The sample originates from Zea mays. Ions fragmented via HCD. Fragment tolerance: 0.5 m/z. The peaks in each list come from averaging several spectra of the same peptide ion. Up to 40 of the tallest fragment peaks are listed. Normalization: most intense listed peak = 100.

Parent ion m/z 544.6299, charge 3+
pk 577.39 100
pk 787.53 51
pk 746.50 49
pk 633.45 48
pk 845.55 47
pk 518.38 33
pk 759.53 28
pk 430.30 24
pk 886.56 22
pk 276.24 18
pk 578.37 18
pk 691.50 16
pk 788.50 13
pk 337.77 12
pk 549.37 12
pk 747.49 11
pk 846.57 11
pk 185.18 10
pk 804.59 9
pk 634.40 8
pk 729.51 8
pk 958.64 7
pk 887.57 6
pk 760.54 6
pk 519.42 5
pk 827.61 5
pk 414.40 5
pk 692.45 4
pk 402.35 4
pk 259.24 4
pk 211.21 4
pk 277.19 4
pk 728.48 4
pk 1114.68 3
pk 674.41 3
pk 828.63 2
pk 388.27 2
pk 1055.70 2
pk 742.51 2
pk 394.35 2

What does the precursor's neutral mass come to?
1630.868 Da [(m/z − 1.00728) × 3].

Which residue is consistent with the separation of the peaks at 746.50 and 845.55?
Taking the difference yields 99.05, in agreement with valine (V), residue mass 99.07.

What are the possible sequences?
1. RSGEFPIVLDLETR [almost certain, 99%]

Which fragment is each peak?
276.24 y2
518.38 y4
633.45 y5
746.50 y6
845.55 y7
958.64 y8
1055.70 y9
430.30 b4
577.39 b5
674.41 b6
337.77 b6²⁺
787.53 b7
886.56 b8
1114.68 b10
259.24 y2-NH3
388.27 y3-NH3
728.48 y6-H2O
827.61 y7-H2O
414.40 y7-H2O²⁺
402.35 a4
759.53 a7
578.37 b5 isotope
634.40 y5 isotope
747.49 y6 isotope
788.50 b7 isotope
828.63 y7-H2O isotope
846.57 y7 isotope
887.57 b8 isotope

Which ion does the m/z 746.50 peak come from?
The peak at m/z 746.50 is assigned to y6, which represents the last 6 residues (LDLETR), charge 1+.

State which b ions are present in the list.
b4, b5, b6, b7, b8 and b10.